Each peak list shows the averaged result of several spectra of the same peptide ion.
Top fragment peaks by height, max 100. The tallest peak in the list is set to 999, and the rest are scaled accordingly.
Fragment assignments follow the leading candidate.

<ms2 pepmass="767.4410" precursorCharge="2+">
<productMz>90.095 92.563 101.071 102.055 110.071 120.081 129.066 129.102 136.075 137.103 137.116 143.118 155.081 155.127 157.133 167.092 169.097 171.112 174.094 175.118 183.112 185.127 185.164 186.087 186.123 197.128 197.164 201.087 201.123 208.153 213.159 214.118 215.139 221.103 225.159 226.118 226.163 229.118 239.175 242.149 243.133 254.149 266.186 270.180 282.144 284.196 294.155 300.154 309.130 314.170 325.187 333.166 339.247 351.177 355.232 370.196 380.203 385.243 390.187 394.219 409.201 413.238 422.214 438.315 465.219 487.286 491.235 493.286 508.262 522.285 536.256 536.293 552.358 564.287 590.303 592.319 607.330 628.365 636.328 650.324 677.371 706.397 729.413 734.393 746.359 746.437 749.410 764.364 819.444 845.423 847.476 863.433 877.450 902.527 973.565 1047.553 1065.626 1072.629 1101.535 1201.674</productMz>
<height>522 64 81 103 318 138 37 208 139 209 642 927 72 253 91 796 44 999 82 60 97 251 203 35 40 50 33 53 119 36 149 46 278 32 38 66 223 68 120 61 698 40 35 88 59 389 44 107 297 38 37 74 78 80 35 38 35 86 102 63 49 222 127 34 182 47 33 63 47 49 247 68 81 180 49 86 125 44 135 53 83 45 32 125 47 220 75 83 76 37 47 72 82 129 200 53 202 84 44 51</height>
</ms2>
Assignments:
- 171.112: b2+
- 143.118: a2+
- 284.196: b3+
- 110.071: immonium H
- 413.238: b4+
- 465.219: int GVH[Carbamidomethyl]N
- 422.214: int AGVH[Carbamidomethyl]
- 300.154: int EVA
- 102.055: immonium E
- 385.243: a4+
- 351.177: int GVH[Carbamidomethyl]
- 282.144: int EVA-H2O
- 1047.553: b10+
- 186.123: y1-H2O+
- 266.186: b3-H2O+
Call: AVLEVAGVH[Carbamidomethyl]NVLAK[Carbamidomethyl]
Certainty: low, 45%
Other contenders: LTVELGRTRM[Oxidation]TIK (very low, 10%); AVLE[Carbamidomethyl]VAGVH[Carbamidomethyl]NVLAK (very low, 5%)

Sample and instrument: Sampled organism(s): Escherichia coli. Fragmentation was done with HCD.